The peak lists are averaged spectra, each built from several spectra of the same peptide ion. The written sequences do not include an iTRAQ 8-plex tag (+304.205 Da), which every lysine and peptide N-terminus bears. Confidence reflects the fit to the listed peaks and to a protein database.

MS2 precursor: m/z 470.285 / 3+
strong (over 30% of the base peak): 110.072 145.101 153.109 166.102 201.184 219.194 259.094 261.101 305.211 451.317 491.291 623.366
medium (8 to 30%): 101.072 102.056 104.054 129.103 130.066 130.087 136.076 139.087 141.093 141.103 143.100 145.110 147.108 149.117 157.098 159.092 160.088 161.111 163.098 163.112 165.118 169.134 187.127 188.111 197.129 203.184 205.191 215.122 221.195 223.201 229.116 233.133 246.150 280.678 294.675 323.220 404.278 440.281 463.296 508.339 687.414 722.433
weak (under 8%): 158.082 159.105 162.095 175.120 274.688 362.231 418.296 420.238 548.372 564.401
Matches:
- WPVVN(deam)GK, probability 99%
Formula: C52[13C]14H105N15[15N]2O16
Theoretical neutral mass: 1407.8336 Da
Share of listed intensity explained: 24%
Bond coverage: 5 of 6
Order not fixed by the main ion series: P2-V3
Ion assignments: 491.291 is b1 | 451.317 is y1 | 305.211 is tag ion | 623.366 is y3 | 508.339 is y2 | 159.092 is immonium W | 722.433 is y4 | 463.296 is a1 | 687.414 is b3

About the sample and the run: The sample is from Escherichia coli. The experiment used HCD for fragmentation.